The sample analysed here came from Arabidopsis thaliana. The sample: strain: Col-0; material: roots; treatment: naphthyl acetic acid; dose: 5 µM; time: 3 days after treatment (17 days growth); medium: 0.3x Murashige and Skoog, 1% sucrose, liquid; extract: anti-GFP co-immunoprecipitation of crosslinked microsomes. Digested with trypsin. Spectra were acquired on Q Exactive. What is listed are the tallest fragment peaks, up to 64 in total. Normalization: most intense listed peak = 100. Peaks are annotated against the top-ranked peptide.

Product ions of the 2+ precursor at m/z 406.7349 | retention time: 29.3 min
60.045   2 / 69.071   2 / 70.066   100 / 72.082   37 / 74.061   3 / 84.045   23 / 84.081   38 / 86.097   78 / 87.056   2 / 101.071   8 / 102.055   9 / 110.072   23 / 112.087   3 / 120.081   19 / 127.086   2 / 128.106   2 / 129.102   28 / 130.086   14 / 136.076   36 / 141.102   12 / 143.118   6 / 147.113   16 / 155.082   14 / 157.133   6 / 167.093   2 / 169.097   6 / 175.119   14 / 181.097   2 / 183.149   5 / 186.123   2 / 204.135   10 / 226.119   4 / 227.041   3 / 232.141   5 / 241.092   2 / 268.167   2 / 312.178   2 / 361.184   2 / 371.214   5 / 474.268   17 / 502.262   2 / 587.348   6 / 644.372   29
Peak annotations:
y1 +R: 175.12
y2 +E(+57.02): 361.18
y3 +L: 474.27
y4 +I: 587.35
y5 +G: 644.37
y6^2 +P: 371.21
b2 +AP: 169.10
b3 +G: 226.12
a2: 141.10
int PG-28: 127.09
int PG: 155.08
int PGI: 268.17
Imm-P: 70.07
Imm-L/I: 86.10
Imm-R-17: 112.09
Peptide candidates:
1. APGILE(+57.02)R - more likely than not
Observed mass: 811.455 Da